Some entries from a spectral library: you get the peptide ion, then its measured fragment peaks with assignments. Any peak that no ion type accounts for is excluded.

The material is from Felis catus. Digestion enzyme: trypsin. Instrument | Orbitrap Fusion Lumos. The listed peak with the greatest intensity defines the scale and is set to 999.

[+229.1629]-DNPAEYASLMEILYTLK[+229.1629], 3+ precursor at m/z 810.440
> 102.055 / 116 "immonium E"
> 104.053 / 124 "immonium M"
> 136.075 / 446 "immonium Y"
> 230.169 / 712 "cleaved tag"
> 304.129 / 175 "internal-YAS-H2O"
> 322.141 / 154 "internal-YAS"
> 376.275 / 999 "y1"
> 489.359 / 347 "y2"
> 590.407 / 426 "y3"
> 753.470 / 548 "y4"
> 756.371 / 487 "b5"
> 866.552 / 148 "y5"
> 919.429 / 210 "b6"
> 990.468 / 170 "b7"
> 1059.492 / 409 "b8-H2O"
> 1077.511 / 248 "b8"
> 1190.594 / 144 "b9"
ID confidence: 99%